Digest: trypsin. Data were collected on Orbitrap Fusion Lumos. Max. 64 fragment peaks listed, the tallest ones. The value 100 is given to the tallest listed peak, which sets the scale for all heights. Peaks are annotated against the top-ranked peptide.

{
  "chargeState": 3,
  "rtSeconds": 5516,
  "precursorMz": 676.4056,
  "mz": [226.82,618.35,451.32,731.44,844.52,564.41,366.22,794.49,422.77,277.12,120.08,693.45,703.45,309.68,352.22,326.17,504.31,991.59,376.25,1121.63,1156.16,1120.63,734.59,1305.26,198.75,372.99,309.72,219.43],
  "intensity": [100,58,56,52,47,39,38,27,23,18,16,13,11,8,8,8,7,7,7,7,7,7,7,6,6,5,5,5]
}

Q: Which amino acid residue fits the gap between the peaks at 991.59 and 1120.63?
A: The peaks are 129.04 apart, matching glutamate (E) with residue mass 129.04.

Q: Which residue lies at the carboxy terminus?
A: Lysine (K).

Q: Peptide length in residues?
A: It contains 12 residues.

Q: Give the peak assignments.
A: {"451.32": "y(1) +K[TMTpro]", "564.41": "y(2) +L", "693.45": "y(3) +E", "794.49": "y(4) +T", "376.25": "b(1) +[TMTpro]-A", "504.31": "b(2) +Q", "618.35": "b(3) +N", "731.44": "b(4) +L", "844.52": "b(5) +L", "991.59": "b(6) +F", "1120.63": "b(7) +E", "277.12": "internal FE", "120.08": "imm. F", "1121.63": "b(7) M+1"}

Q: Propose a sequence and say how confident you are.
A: [TMTpro]-AQNLLFEITELK[TMTpro]
Match confidence: 0.99

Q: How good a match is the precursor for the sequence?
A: The error is -0.5 ppm relative to the theoretical m/z of 676.4059.

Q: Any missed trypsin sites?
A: No missed cleavages.

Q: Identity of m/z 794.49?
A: m/z: 794.49 | Ion: y(4) | Description: the last 4 residues (TELK), charge 1+

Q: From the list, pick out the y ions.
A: y1, y2, y3 and y4.